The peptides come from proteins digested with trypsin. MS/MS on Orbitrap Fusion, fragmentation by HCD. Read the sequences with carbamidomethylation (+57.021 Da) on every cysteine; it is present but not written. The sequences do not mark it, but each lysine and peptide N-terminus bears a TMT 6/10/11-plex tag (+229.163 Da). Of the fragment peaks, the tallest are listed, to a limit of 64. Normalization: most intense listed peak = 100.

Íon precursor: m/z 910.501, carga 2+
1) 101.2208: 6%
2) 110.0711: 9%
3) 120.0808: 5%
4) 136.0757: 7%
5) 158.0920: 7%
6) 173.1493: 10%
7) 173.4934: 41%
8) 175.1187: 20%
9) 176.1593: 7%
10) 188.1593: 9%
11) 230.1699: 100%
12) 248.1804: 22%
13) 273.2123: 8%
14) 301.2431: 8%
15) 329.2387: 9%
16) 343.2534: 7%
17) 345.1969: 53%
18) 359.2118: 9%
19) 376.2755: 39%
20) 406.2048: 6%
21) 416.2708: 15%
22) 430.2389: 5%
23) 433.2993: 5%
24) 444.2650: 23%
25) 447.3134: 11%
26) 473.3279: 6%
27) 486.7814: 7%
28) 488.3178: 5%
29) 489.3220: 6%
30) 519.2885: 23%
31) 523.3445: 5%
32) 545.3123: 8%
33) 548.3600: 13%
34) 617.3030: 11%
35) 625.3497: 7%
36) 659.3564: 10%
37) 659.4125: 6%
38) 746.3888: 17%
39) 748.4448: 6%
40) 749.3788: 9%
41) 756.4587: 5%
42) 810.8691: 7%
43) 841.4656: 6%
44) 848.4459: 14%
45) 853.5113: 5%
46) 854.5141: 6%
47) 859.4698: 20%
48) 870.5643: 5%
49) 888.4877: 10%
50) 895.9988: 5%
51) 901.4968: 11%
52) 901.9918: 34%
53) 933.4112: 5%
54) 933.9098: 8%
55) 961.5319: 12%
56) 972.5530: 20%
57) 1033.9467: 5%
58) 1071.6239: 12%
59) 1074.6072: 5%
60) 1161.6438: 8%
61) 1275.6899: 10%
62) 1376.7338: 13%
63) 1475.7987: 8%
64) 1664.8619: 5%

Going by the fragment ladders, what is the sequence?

Precursor: m/z 910.501; charge: 2+; neutral mass: 1818.987 Da.

Here is the y series, read from the C-terminus and starting from water plus a proton (19.018):
y1 175.1187: +156.1009 = R
y ion 406.2048: +231.0861 = a mass that would fit A + C(+57.02)
y ion 519.2885: +113.0837 = L/I
y ion 749.3788: +230.0903 = a mass that would fit E + T, or M + V
y ion 848.4459: +99.0671 = V
y ion 961.5319: +113.0860 = L/I
y ion 1074.6072: +113.0753 = L/I
y ion 1161.6438: +87.0366 = S
y ion 1275.6899: +114.0461 = N
y ion 1376.7338: +101.0439 = T
y ion 1475.7987: +99.0649 = V
MH+ - last y ion: 344.20 = D with the terminal +229.16

The b ladder begins at 1.007 (a proton) and is read from the N-terminus:
b1 345.1969: +344.1896 = D with the terminal +229.16
b2 444.2650: +99.0681 = V
b3 545.3123: +101.0473 = T
b4 659.3564: +114.0441 = N
b5 746.3888: +87.0324 = S
b6 859.4698: +113.0810 = L/I
b7 972.5530: +113.0832 = L/I
b8 1071.6239: +99.0709 = V

Together the steps give DVTNSLLV<gap 230.0903>L<gap 231.0861>R, with each open stretch written as its mass. Any L could be I.

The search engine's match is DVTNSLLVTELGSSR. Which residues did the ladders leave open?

230.0903 = TE (calculated 230.090)
231.0861 = GSS (calculated 231.086)
The whole peptide comes to 1818.989 Da, against 1818.987 measured.

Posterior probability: 0.99
Ions assigned: {"175.1187": "y1", "406.2048": "y4", "519.2885": "y5", "749.3788": "y7", "848.4459": "y8", "961.5319": "y9", "1074.6072": "y10", "1161.6438": "y11", "1275.6899": "y12", "1376.7338": "y13", "1475.7987": "y14", "345.1969": "b1", "444.2650": "b2", "545.3123": "b3", "659.3564": "b4", "746.3888": "b5", "859.4698": "b6", "972.5530": "b7", "1071.6239": "b8", "158.0920": "y1-NH3", "841.4656": "b6-H2O", "416.2708": "a2", "901.4968": "precursor-H2O²⁺", "901.9918": "precursor-NH3²⁺", "230.1699": "tag ion"}